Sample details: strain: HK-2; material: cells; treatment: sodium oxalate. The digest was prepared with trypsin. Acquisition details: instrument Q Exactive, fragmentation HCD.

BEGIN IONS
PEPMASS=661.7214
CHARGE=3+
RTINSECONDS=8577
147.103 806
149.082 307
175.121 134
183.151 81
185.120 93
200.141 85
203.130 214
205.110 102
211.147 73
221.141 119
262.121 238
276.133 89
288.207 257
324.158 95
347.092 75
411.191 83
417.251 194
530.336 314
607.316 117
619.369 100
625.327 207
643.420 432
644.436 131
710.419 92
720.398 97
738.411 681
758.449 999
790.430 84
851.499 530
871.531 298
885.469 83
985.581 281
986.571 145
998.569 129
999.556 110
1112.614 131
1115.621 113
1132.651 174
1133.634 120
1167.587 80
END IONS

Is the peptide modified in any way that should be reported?
Modifications to report: none.

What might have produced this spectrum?
1) IPPESTLIFNIDLLEIR (confidence 0.99)

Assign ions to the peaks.
175.121: y1
183.151: a2
211.147: b2
262.121: internal-FN
288.207: y2
324.158: internal-PPE
411.191: internal-PPES
417.251: y3
530.336: y4
607.316: b6-H2O
625.327: b6
643.420: y5
710.419: a7
720.398: b7-H2O
738.411: b7
758.449: y6
851.499: b8
871.531: y7
985.581: y8
998.569: b9
1112.614: b10
1115.621: y9-NH3
1132.651: y9

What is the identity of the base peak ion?
m/z 758.449 is labelled y6, which refers to the last 6 residues (DLLEIR), charge 1+.

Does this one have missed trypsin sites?
Missed sites: 0.

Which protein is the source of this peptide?
Peptidyl-prolyl cis-trans isomerase FKBP14 (FKBP14, Q9NWM8), residues 119 to 135.